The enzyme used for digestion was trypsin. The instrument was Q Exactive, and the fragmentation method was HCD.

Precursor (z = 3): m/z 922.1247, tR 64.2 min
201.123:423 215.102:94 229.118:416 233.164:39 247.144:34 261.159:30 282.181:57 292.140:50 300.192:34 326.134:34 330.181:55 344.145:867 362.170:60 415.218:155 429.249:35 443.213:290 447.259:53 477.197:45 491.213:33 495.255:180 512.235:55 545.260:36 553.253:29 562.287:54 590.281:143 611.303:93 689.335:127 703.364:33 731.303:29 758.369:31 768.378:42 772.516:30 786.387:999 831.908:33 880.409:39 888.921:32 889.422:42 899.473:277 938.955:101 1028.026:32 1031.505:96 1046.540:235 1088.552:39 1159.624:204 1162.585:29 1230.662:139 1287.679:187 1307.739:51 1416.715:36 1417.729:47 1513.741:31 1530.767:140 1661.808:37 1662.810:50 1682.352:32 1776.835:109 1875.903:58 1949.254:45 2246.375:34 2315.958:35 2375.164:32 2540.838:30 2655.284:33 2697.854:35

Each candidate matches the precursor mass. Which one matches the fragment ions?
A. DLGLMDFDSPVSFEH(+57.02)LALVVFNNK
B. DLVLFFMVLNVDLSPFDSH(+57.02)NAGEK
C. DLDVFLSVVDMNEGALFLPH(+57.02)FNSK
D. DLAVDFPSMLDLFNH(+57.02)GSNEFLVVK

DLDVFLSVVDMNEGALFLPH(+57.02)FNSK (C). For the b and y ions, the match counts are 2 for A, 1 for B, 20 for C and 2 for D.

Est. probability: 90%
Matched peaks: 786.387 -> y6 | 344.145 -> b3 | 201.123 -> a2 | 229.118 -> b2 | 443.213 -> b4 | 899.473 -> y7 | 1046.540 -> y8 | 1159.624 -> y9 | 1287.679 -> y11 | 495.255 -> y4 | 415.218 -> a4 | 590.281 -> b5 | 1530.767 -> y13 | 1230.662 -> y10 | 689.335 -> y5 | 1776.835 -> y15 | 1031.505 -> y18++ | 215.102 -> int. DV | 362.170 -> int. DVF | 1875.903 -> y16 | 282.181 -> int. LSV-H2O | 330.181 -> y3-H2O | 562.287 -> a5 | 447.259 -> int. VFLS | 1662.810 -> y14 iso1 | 292.140 -> int. PH(+57.02) | 1417.729 -> y12 iso1 | 889.422 -> y15++ iso1 | 768.378 -> y6-H2O | 233.164 -> int. FL-CO | 880.409 -> y15-NH3++ | 1661.808 -> y14 | 1416.715 -> y12 | 300.192 -> int. LSV | 326.134 -> b3-H2O | 247.144 -> int. VF | 703.364 -> b6 | 888.921 -> y15++ | 1513.741 -> y13-NH3 | 261.159 -> int. FL | 553.253 -> int. PH(+57.02)FN